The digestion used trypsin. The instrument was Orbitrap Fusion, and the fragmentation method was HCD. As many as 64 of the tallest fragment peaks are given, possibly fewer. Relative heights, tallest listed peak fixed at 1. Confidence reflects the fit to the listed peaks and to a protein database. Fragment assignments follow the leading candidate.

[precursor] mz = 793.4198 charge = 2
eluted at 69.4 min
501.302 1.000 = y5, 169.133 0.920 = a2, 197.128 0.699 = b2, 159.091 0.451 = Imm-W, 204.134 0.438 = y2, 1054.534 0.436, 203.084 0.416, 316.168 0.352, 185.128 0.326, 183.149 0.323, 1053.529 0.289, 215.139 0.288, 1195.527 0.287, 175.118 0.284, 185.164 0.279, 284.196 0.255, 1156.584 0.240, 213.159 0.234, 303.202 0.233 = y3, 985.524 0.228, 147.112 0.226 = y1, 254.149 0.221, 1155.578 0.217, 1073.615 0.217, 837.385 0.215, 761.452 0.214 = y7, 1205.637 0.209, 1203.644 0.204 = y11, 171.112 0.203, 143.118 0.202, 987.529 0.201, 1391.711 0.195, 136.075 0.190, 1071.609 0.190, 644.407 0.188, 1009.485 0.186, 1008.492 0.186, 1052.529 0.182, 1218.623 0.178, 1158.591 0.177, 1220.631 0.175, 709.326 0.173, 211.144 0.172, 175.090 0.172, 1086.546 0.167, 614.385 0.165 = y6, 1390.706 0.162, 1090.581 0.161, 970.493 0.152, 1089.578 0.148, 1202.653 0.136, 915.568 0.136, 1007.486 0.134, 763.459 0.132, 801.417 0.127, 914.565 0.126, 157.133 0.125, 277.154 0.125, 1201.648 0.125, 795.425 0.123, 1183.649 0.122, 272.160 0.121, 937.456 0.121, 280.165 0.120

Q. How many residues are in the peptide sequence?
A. 14 residues.

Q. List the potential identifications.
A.
- PVWNNDVFLPTVGK: secure

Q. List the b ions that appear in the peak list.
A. b2.